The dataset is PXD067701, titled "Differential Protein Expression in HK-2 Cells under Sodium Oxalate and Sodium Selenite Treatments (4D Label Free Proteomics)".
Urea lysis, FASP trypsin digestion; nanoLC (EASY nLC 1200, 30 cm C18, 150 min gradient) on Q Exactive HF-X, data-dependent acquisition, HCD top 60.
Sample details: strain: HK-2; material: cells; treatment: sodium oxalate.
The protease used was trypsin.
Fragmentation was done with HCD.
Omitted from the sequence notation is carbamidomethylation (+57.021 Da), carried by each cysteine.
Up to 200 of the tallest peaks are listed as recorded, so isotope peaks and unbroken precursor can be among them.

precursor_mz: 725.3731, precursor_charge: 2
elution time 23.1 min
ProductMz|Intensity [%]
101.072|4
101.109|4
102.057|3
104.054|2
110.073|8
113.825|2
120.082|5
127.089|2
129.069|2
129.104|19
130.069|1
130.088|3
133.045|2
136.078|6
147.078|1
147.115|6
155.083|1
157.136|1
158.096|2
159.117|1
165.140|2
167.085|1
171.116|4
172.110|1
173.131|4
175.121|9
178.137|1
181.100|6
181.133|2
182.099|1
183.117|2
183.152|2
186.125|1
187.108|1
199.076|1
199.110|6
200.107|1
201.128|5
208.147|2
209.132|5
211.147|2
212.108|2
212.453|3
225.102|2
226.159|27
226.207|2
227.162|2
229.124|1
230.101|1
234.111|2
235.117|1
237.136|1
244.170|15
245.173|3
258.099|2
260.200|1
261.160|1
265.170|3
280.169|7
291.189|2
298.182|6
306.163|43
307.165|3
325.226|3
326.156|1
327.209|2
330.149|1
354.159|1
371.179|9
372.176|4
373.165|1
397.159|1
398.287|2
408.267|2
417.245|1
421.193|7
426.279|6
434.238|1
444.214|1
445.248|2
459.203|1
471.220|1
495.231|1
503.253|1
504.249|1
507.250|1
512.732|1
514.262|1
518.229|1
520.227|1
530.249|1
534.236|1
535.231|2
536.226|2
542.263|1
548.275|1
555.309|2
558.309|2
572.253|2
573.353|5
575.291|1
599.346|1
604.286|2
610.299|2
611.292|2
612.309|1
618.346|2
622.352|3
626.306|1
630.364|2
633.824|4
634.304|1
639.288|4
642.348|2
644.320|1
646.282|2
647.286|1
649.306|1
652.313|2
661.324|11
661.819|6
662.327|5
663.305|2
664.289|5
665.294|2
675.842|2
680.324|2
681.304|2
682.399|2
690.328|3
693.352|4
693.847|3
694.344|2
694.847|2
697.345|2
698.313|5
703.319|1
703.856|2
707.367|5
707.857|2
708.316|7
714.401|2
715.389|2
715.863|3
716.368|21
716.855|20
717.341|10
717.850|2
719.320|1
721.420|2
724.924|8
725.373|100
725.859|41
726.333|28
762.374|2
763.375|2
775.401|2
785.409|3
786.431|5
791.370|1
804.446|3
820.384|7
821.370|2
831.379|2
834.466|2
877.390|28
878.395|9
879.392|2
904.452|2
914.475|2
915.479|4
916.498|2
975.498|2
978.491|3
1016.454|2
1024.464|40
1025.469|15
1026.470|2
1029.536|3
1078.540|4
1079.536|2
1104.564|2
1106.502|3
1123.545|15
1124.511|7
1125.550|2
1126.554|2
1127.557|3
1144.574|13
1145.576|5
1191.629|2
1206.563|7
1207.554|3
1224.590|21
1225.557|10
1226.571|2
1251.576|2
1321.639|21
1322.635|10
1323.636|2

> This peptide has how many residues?
The peptide has 13 residues.

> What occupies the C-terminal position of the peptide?
Arginine, R.

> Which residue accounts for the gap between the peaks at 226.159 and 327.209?
A residue mass of 101.048, that of threonine (T), matches the observed gap of 101.050.

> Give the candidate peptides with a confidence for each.
KPTVFGGVQDDMR (99%)

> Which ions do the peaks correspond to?
101.07 → Q immonium
101.11 → a1
104.05 → M immonium
120.08 → F immonium
158.10 → y1-17
171.12 → int(PT-28)
173.13 → int(TV-28)
175.12 → y1
181.10 → int(PT-18)
183.12 → int(TV-18)
199.11 → int(PT)
201.13 → int(TV)
208.15 → b2-18
209.13 → b2-17
226.16 → b2
227.16 → b2+i
280.17 → int(PTV-18)
298.18 → int(PTV)
306.16 → y2
307.17 → y2+i
327.21 → b3
408.27 → b4-18
421.19 → y3
426.28 → b4
445.25 → int(PTVF)
512.73 → y9^2
536.23 → y4
573.35 → b5
604.29 → y11-17^2
630.36 → b6
646.28 → y5-18
647.29 → y5-18+i
652.31 → y12-18^2
661.32 → y12^2
664.29 → y5
665.29 → y5+i
716.37 → precursor-18^2
716.86 → precursor-17^2
725.37 → precursor^2
820.38 → y7
877.39 → y8
878.40 → y8+i
879.39 → y8+2i
1024.46 → y9
1025.47 → y9+i
1026.47 → y9+2i
1029.54 → b10
1106.50 → y10-17
1123.55 → y10
1127.56 → b11-17
1144.57 → b11
1145.58 → b11+i
1206.56 → y11-18
1224.59 → y11
1321.64 → y12
1322.64 → y12+i
1323.64 → y12+2i

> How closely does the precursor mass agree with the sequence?
Using the theoretical m/z of 725.3614, one obtains an error of +16.2 ppm.